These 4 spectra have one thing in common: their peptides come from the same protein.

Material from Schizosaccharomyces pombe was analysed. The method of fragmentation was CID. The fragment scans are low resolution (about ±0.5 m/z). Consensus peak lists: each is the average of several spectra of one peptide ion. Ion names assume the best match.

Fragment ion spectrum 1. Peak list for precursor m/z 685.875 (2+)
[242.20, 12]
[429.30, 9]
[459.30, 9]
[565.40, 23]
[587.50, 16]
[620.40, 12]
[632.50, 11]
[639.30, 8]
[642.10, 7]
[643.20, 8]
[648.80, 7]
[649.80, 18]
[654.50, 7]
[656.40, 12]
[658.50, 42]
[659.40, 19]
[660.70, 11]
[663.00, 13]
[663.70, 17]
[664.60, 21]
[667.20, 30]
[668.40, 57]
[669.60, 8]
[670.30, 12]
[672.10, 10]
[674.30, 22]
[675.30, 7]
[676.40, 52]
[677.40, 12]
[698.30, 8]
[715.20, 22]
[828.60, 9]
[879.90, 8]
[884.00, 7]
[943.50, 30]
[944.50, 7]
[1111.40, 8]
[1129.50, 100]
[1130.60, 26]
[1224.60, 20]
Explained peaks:
| m/z | ion |
|---|---|
| 242.20 | b2 or y2-H2O |
| 459.30 | y4 |
| 565.40 | y9^2 |
| 587.50 | y5 |
| 620.40 | y10-H2O^2 |
| 639.30 | b5-NH3 |
| 656.40 | b5 |
| 676.40 | precursor-H2O^2 |
| 698.30 | y6-NH3 |
| 715.20 | y6 |
| 828.60 | y7 |
| 943.50 | y8 |
| 944.50 | y8+i |
| 1111.40 | b9 |
| 1129.50 | y9 |
| 1130.60 | y9+i |
| 1224.60 | b10 |
Sequences that fit:
1. LQWDIQQQALK (0.99)

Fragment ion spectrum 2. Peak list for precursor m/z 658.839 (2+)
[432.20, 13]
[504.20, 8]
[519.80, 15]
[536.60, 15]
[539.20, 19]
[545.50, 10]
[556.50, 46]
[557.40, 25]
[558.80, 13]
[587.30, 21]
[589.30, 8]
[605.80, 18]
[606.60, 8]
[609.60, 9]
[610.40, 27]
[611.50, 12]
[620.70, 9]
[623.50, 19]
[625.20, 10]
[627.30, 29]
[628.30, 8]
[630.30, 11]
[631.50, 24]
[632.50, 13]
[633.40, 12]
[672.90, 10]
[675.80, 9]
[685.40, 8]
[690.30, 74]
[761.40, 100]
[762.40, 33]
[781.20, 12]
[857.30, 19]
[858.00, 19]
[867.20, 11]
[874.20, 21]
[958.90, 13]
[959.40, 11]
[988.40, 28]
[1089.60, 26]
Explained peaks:
| m/z | ion |
|---|---|
| 432.20 | y3 |
| 539.20 | b5-NH3 |
| 545.50 | y10^2 |
| 556.50 | b5 |
| 627.30 | b6 |
| 628.30 | b6+i |
| 690.30 | y6 |
| 761.40 | y7 |
| 762.40 | y7+i |
| 988.40 | y9 |
| 1089.60 | y10 |
Sequences that fit:
1. NLTNIAGNSWAR (0.99)

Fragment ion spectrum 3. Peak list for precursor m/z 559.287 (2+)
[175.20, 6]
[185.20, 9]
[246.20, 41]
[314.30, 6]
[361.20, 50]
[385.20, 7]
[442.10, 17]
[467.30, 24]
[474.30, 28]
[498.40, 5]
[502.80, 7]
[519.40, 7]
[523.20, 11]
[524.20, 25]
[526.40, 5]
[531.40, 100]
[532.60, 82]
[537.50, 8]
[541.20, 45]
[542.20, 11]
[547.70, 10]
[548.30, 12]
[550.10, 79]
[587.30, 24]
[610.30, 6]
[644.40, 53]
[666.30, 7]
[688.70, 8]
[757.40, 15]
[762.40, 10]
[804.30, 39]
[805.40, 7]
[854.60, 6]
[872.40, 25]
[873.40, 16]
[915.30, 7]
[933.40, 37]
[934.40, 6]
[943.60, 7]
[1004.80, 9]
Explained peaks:
| m/z | ion |
|---|---|
| 175.20 | y1 |
| 185.20 | b2 |
| 246.20 | y2 |
| 361.20 | y3 |
| 467.30 | y8^2 |
| 474.30 | y4 or b4 |
| 502.80 | y9^2 |
| 531.40 | y5 |
| 550.10 | precursor-H2O^2 |
| 587.30 | b5 |
| 644.40 | y6 |
| 757.40 | b7 |
| 804.30 | y7 |
| 805.40 | y7+i |
| 872.40 | b8 |
| 873.40 | b8+i |
| 933.40 | y8 |
| 934.40 | y8+i |
| 943.60 | b9 |
Sequences that fit:
1. LAEC[+57.0215]LGLDAR (0.99)

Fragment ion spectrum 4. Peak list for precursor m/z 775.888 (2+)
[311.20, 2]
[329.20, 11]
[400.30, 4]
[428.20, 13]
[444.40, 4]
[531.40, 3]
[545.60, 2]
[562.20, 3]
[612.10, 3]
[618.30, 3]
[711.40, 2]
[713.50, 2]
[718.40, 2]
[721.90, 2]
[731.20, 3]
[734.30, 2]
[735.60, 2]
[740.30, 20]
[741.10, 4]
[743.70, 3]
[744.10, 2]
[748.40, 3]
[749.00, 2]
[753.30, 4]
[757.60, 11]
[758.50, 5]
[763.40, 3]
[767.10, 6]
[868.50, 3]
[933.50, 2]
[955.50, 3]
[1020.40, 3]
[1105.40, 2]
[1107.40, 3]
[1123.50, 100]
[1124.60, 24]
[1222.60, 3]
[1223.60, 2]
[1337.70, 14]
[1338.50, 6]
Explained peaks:
| m/z | ion |
|---|---|
| 311.20 | b3-H2O |
| 329.20 | b3 |
| 400.30 | a4 |
| 428.20 | b4 |
| 444.40 | y4 |
| 531.40 | y5 |
| 562.20 | y11^2 |
| 612.10 | y12^2 |
| 618.30 | y6 |
| 753.30 | b8-NH3 |
| 763.40 | y7-H2O |
| 767.10 | precursor-H2O^2 |
| 868.50 | y8 |
| 933.50 | b9 |
| 955.50 | y9 |
| 1020.40 | b10 |
| 1107.40 | b11 |
| 1123.50 | y11 |
| 1124.60 | y11+i |
| 1222.60 | y12 |
| 1223.60 | y12+i |
| 1337.70 | y13 |
| 1338.50 | y13+i |
Sequences that fit:
1. NVDVPASSYSSPISK (0.99)

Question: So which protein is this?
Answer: DNA polymerase alpha catalytic subunit (pol1, P28040).

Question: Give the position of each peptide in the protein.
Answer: NVDVPASSYSSPISK (303-317), NLTNIAGNSWAR (757-768), LQWDIQQQALK (920-930), LAECLGLDAR (1211-1220).

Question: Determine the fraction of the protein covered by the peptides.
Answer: They account for 48 of the protein's 1405 residues (3%).